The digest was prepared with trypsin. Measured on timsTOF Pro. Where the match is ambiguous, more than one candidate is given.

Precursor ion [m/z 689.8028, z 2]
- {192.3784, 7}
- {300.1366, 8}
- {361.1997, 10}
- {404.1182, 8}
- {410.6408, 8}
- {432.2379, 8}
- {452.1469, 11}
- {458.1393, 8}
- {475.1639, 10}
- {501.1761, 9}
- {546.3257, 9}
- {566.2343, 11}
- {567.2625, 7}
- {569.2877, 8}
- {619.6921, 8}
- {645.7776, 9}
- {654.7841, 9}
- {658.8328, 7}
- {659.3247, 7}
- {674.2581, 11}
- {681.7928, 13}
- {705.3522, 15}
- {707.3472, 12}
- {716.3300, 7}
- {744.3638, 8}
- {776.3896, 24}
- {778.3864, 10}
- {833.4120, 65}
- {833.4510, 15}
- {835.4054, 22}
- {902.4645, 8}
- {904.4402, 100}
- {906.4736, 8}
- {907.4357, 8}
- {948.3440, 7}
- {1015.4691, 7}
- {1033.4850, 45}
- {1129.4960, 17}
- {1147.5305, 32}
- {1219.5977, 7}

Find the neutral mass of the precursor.
In daltons, 1377.591, from (m/z − 1.00728) × 2.

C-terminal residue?
Arginine, i.e. R.

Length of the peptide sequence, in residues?
Residues: 12.

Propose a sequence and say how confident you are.
* AC(+57.02)NEAGAC(+57.02)IAWR (99%)

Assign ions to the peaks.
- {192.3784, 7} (none)
- {300.1366, 8} (none)
- {361.1997, 10} (y2+)
- {404.1182, 8} (none)
- {410.6408, 8} (none)
- {432.2379, 8} (y3+)
- {452.1469, 11} (none)
- {458.1393, 8} (b4-NH3+)
- {475.1639, 10} (b4+)
- {501.1761, 9} (none)
- {546.3257, 9} (none)
- {566.2343, 11} (none)
- {567.2625, 7} (none)
- {569.2877, 8} (none)
- {619.6921, 8} (none)
- {645.7776, 9} (y11-NH3++)
- {654.7841, 9} (none)
- {658.8328, 7} (none)
- {659.3247, 7} (none)
- {674.2581, 11} (b7+)
- {681.7928, 13} (none)
- {705.3522, 15} (y5+)
- {707.3472, 12} (none)
- {716.3300, 7} (none)
- {744.3638, 8} (none)
- {776.3896, 24} (y6+)
- {778.3864, 10} (none)
- {833.4120, 65} (y7+)
- {833.4510, 15} (none)
- {835.4054, 22} (none)
- {902.4645, 8} (none)
- {904.4402, 100} (y8+)
- {906.4736, 8} (none)
- {907.4357, 8} (none)
- {948.3440, 7} (none)
- {1015.4691, 7} (y9-H2O+)
- {1033.4850, 45} (y9+)
- {1129.4960, 17} (none)
- {1147.5305, 32} (y10+)
- {1219.5977, 7} (none)

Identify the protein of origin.
VWFD domain-containing protein (A0A8K9UM98, Oncorhynchus mykiss), residues 1122 to 1133 (shared; other genes: 16).

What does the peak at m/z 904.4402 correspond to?
m/z: 904.4402 | Ion: y8+ | Description: the last 8 residues (AGACIAWR), charge 1+